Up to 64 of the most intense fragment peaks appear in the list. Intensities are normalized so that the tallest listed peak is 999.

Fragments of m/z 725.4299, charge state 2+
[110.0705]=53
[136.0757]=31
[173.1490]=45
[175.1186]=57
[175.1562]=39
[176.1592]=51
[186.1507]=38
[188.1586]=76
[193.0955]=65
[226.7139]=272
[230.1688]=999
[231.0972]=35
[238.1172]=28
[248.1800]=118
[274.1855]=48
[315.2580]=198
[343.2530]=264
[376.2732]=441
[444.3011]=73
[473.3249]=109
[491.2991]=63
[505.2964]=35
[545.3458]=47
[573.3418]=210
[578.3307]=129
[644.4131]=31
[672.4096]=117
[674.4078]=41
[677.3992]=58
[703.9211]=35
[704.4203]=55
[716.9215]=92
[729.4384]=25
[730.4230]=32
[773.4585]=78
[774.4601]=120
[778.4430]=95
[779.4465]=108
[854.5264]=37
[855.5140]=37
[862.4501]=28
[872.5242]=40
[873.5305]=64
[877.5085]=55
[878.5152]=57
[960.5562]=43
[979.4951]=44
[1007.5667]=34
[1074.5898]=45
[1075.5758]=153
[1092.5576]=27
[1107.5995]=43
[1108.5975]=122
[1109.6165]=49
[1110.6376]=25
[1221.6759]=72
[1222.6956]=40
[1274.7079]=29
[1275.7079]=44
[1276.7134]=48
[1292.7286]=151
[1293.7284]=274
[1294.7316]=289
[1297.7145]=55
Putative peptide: (tmt)-LTEVTVSDK(tmt)
Confidence in the match: confident
Other contenders: none in contention
Calculated mass: 1448.8492 Da | Share of listed intensity explained: 50% | Organism: Arabidopsis thaliana | Neutral mass: 1448.845 Da | Order not fixed by the main ion series: none
Marked peaks: cleaved tag = 230.1688 | a1 = 315.2580 | b1 = 343.2530 | y1 = 376.2732 | b2 = 444.3011 | y2 = 491.2991 | a3 = 545.3458 | b3 = 573.3418 | y3 = 578.3307 | a4 = 644.4131 | b4 = 672.4096 | y4 = 677.3992 | precursor-NH3++ = 716.9215 | b5 = 773.4585 | y5 = 778.4430 | b6 = 872.5242 | y6 = 877.5085 | y6 isotope = 878.5152 | b8 = 1074.5898 | y8 = 1107.5995

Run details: Material from Arabidopsis thaliana was analysed. The sample: material: whole seedlings. The proteins had been digested by trypsin. Peptides were fragmented with HCD and the spectra were recorded on Q Exactive.